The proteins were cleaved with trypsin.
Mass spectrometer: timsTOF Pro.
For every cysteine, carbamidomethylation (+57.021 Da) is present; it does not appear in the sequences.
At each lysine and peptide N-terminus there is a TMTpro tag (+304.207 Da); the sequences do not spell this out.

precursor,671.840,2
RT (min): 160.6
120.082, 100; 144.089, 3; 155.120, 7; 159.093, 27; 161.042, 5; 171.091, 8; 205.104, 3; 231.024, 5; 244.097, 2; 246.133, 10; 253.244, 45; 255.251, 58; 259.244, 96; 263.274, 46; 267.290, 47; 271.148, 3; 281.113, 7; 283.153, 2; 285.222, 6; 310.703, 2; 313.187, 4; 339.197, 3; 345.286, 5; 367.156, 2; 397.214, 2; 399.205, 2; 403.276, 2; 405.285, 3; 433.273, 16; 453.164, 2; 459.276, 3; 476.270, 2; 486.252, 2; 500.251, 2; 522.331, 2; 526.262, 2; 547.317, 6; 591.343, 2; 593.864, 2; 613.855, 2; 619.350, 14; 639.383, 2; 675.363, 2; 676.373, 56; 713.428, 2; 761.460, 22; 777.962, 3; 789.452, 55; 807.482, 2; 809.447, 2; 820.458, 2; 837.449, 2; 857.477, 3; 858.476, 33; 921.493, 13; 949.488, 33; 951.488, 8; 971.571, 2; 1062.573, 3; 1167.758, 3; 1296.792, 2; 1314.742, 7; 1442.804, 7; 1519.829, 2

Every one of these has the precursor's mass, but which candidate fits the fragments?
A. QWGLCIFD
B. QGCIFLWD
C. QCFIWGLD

Option A. The b and y ions that match come to 7 for A, 1 for B and 1 for C.

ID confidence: 98%
Annotated peaks:
mz,ion
120.082,imm. F
159.093,imm. W
281.113,y2
433.273,b1
619.350,b2
676.373,b3
761.460,a4
789.452,b4
921.493,a5
949.488,b5
1062.573,b6